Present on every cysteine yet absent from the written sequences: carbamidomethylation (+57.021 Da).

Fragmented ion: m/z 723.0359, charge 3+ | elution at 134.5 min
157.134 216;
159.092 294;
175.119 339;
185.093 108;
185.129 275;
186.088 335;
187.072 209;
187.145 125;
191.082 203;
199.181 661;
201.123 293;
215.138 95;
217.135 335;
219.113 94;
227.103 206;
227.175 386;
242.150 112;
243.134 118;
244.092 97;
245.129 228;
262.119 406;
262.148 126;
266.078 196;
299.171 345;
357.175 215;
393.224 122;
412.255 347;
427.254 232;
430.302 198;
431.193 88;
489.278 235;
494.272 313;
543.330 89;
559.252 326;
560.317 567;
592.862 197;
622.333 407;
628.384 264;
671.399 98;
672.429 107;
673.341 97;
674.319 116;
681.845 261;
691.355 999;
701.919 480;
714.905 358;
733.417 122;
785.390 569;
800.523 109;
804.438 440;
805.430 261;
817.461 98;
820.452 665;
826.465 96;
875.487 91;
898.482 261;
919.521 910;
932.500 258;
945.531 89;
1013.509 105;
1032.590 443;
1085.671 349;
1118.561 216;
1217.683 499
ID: ITSFNELPFGEQLMANISR - 99%
Mods: none; Formula: C96H151N25O30S; Mass error: +3.7 ppm; Bonds covered: 10 of 18; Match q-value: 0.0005; Source protein: RNA helicase (J7GY52); Order not fixed by the main ion series: I1-T2, S3-L7, P8-F9, G10-E11, N16-I17
Ion assignments:
  691.36 y6
  560.32 y5
  804.44 y7
  299.17 internal ANI
  175.12 y1
  559.25 internal PFGEQ
  681.85 y12^2
  932.50 y8
  489.28 y4
  1118.56 y10
  357.18 internal NEL
  262.15 y2
  187.15 a2
  674.32 b6-H2O
  673.34 y6-H2O
  215.14 b2
  431.19 internal PFGE

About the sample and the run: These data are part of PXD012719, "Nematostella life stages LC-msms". Sample: Nematostella vectensis. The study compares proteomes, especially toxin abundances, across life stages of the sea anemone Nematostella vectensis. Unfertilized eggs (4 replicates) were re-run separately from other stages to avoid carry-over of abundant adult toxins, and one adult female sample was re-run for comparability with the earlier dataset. The sample was digested using trypsin. Fragmentation was carried out by HCD, with Q Exactive as the instrument.